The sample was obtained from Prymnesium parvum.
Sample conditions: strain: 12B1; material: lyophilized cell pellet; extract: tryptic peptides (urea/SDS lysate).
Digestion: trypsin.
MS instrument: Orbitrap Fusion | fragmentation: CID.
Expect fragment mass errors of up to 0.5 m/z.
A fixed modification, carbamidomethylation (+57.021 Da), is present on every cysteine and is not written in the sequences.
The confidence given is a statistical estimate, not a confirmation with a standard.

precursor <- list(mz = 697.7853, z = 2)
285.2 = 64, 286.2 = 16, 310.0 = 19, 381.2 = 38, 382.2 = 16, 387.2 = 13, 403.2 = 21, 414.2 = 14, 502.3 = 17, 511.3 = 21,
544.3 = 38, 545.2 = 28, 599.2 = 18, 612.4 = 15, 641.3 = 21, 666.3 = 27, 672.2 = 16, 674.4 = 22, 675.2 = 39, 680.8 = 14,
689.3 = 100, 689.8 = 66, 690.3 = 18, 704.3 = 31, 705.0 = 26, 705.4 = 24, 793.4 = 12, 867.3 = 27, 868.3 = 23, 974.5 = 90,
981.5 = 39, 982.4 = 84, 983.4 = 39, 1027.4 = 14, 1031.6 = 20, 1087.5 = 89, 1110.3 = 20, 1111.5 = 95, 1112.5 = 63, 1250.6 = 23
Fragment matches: y3 +SM[Oxidation]K = 381.2; y4 +Y = 544.3; y5 +C = 704.3; y6 +Y = 867.3; y7 +N = 981.5; y9++ +LE = 612.4; b3 +NGL = 285.2; b4 +E = 414.2; b5-NH3 = 511.3; b6-NH3 = 674.4
Possible peptides: {"NGLENYCYSM[Oxidation]K": "99%"}
Modifications: oxidation on M10
Theoretical neutral mass: 1393.5642 Da
Error: -5.9 ppm
Intensity explained: 22%
Bonds covered: 7 of 10
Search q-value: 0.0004
Order taken from the database: N1-G2, S9-K11